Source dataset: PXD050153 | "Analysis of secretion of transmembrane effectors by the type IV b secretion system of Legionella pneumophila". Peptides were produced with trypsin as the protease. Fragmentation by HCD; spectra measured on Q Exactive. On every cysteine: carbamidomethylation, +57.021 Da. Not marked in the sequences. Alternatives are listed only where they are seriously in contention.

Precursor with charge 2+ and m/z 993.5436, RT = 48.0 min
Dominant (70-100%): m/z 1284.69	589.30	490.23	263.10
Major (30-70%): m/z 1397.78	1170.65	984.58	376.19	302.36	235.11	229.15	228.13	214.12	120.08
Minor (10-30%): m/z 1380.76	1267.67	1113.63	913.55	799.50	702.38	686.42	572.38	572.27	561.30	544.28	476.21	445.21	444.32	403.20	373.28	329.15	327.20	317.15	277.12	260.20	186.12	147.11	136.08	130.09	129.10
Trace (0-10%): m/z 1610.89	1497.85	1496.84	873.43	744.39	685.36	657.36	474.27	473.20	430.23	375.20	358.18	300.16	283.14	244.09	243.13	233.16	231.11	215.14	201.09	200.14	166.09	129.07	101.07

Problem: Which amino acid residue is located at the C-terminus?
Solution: K, lysine.

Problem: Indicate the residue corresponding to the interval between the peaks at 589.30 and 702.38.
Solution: Observed difference: 113.08. Matching residue: leucine or isoleucine (L/I). Residue mass: 113.08.

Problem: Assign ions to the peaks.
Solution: y1+ +K = 147.11; y2+ +I = 260.20; y3+ +L = 373.28; y4+ +A = 444.32; y5+ +Q = 572.38; y6+ +N = 686.42; y7+ +L = 799.50; y8+ +N = 913.55; y9+ +A = 984.58; y10+ +E = 1113.63; y11+ +G = 1170.65; y12+ +N = 1284.69; y13+ +I = 1397.78; y14+ +V = 1496.84; y15+ +N = 1610.89; b2+ +DF = 263.10; b3+ +I = 376.19; b4+ +N = 490.23; b5+ +V = 589.30; b6+ +I = 702.38; y1-H2O+ = 129.10; y1-NH3+ = 130.09; y12-NH3+ = 1267.67; y13-NH3+ = 1380.76; b3-H2O+ = 358.18; b4-NH3+ = 473.20; b5-NH3+ = 572.27; b6-NH3+ = 685.36; a2+ = 235.11; a5+ = 561.30; int NV-CO = 186.12; int IN-CO = 200.14; int EA = 201.09; int NV = 214.12; int IN = 228.13; int INV = 327.20; int FIN = 375.20; int FINV = 474.27; imm(Q) = 101.07; imm(F) = 120.08; y14+ 13C = 1497.85

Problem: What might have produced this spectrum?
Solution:
#1 DFINVINGEANLNQALIK (confidence 90%)

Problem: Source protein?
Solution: Septum site-determining protein MinD (minD, A0A2S6EY78), residues 59 to 76.

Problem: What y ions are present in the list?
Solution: y1, y2, y3, y4, y5, y6, y7, y8, y9, y10, y11, y12, y13, y14 and y15.